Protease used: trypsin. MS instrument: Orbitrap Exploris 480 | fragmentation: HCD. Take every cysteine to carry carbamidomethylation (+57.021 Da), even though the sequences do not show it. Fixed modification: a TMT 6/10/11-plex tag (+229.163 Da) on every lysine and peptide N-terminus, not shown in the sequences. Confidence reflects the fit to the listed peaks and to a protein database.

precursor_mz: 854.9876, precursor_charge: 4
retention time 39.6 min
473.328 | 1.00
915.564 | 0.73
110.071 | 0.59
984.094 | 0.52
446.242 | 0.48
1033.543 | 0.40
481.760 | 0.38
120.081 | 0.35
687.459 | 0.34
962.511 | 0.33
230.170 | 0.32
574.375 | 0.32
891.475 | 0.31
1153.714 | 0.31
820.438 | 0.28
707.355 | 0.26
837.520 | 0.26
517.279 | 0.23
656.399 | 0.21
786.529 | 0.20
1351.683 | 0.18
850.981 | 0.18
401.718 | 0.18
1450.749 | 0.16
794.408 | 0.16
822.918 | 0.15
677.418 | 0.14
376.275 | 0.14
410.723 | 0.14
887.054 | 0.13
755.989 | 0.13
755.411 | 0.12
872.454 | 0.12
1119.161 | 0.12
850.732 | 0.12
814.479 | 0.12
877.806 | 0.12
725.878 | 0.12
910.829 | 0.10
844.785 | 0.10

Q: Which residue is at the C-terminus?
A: Residue: lysine (K).

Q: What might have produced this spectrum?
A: DNFTIAAAFGNVHGVYKPGNVVLTPK
Certainty: secure, 99%

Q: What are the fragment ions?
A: 376.275 (y1), 473.328 (y2), 574.375 (y3), 687.459 (y4), 786.529 (y5), 1153.714 (y9), 755.989 (y10++), 837.520 (y11++), 887.054 (y12++), 915.564 (y13++), 984.094 (y14++), 656.399 (y14+++), 1119.161 (y17++), 707.355 (b4), 820.438 (b5), 891.475 (b6), 962.511 (b7), 1033.543 (b8), 1351.683 (b11), 1450.749 (b12), 794.408 (b13++), 822.918 (b14++), 872.454 (b15++), 755.411 (b17+++), 844.785 (b20+++), 877.806 (b21+++), 910.829 (b22+++), 850.732 (p-NH3++++), 677.418 (internal GVYK), 110.071 (immonium H), 120.081 (immonium F), 230.170 (intact tag), 850.981 (p-NH3++++ isotope)

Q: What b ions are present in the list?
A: b4, b5, b6, b7, b8, b11, b12, b13, b14, b15, b17, b20, b21 and b22.

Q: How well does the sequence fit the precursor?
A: The mass error is -0.3 ppm, as the calculated m/z is 854.9879.

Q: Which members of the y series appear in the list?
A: y1, y2, y3, y4, y5, y9, y10, y11, y12, y13, y14 and y17.